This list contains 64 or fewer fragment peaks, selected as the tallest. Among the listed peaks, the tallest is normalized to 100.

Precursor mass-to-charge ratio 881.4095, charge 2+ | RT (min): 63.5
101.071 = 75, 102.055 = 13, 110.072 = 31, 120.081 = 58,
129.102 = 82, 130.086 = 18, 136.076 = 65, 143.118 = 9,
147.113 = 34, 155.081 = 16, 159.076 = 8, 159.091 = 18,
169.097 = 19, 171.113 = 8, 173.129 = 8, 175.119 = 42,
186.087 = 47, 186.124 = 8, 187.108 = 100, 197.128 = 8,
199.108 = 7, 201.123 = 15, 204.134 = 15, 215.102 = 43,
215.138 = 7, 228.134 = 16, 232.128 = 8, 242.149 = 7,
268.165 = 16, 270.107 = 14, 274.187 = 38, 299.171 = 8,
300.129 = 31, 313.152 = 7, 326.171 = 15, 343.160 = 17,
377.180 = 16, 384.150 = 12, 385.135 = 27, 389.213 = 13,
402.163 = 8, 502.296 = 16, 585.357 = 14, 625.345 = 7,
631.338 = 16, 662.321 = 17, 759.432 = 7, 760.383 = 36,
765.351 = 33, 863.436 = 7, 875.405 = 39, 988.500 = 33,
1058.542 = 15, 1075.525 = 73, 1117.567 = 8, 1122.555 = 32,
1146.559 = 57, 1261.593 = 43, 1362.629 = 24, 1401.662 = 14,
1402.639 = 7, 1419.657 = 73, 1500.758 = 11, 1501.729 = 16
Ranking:
1. DVQGTDASLDEELDRV (99%)
Modifications: none
Calculated monoisotopic mass: 1760.8065 Da
Error: -1.1 ppm
Matched intensity: 53%
Backbone bonds with an ion: 13 of 15
Protein match: Stomatin-like protein 2, mitochondrial (STOML2, Q9UJZ1)
Residues: 338-353
Taxon: Homo sapiens
Residues whose order the peaks leave open: D1-V2, R15-V16
Labelled peaks: imm. Q = 101.071, imm. E = 102.055, int. GT = 159.076, int. SL-CO = 173.129, int. QG = 186.087, a2 = 187.108, int. SL = 201.123, b2 = 215.102, int. VQ = 228.134, y2 = 274.187, b3 = 343.160, y3 = 389.213, int. QGTD = 402.163, y4 = 502.296, y5 = 631.338, y6 = 760.383, y14-H2O 2+ = 765.351, y7 = 875.405, y8 = 988.500, y9 = 1075.525, y10 = 1146.559, y11 = 1261.593, y12 = 1362.629, y13-NH3 = 1402.639, y13 = 1419.657

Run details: Sampled organism(s): Homo sapiens. Recorded for this sample: material: liver tissue; method: LC-MS/MS, Q Exactive HF. The fragmentation method was HCD.